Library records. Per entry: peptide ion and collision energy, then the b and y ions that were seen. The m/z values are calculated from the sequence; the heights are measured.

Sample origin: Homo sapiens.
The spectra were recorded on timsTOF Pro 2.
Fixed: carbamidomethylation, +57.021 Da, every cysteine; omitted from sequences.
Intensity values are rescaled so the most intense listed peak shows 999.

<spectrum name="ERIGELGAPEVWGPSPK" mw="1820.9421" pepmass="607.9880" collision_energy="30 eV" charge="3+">
<Mz>385.713 671.351 712.364 746.383 755.405 770.420 826.442 1052.537</Mz>
<abundance>999 644 566 469 402 391 577 268</abundance>
<annotation>"y7(2+)" "y6" "y14(2+)" "b14(2+)" "b7" "y7" "b8" "b10"</annotation>
</spectrum>

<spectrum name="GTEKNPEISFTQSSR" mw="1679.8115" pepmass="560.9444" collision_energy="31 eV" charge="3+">
<Mz>262.151 349.183 378.680 416.214 463.241 477.242 478.738 530.257 576.288 578.289 627.310 697.357 710.341 725.358 756.352 812.390 812.402 869.436 925.474 956.468 1151.569</Mz>
<abundance>200 386 464 365 685 999 706 473 81 960 338 320 170 861 772 562 655 272 610 425 332</abundance>
<annotation>"y2" "y3" "b7(2+)" "b4" "y8(2+)" "y4" "b9(2+)" "b5" "y10(2+)" "y5" "b6" "y12(2+)" "b13(2+)" "y6" "b7" "y7" "y14(2+)" "b8" "y8" "b9" "y10"</annotation>
</spectrum>

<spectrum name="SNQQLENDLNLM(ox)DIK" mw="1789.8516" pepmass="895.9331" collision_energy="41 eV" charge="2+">
<Mz>330.141 375.224 458.199 522.259 571.283 635.343 700.326 749.386 814.369 862.470 929.396 977.497 1091.540 1220.583 1333.667</Mz>
<abundance>698 863 472 552 602 999 452 367 517 356 291 135 598 693 241</abundance>
<annotation>"b3" "y3" "b4" "y4" "b5" "y5" "b6" "y6" "b7" "y7" "b8" "y8" "y9" "y10" "y11"</annotation>
</spectrum>

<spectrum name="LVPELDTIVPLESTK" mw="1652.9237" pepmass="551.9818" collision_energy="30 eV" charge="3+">
<Mz>213.160 335.193 337.690 387.224 464.235 552.339 577.319 674.372 721.393 768.414 773.440 881.498 987.572 1102.599 1215.683</Mz>
<abundance>332 449 484 460 468 260 516 999 497 250 579 271 247 340 250</abundance>
<annotation>"b2" "y3" "y6(2+)" "y7(2+)" "y4" "b5" "y5" "y6" "y13(2+)" "b7" "y7" "b8" "y9" "y10" "y11"</annotation>
</spectrum>

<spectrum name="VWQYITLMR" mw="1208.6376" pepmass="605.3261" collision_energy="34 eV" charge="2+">
<Mz>286.155 306.159 414.214 419.243 520.291 577.277 633.375 690.361 796.439 924.497</Mz>
<abundance>495 355 382 664 295 518 999 262 667 763</abundance>
<annotation>"b2" "y2" "b3" "y3" "y4" "b4" "y5" "b5" "y6" "y7"</annotation>
</spectrum>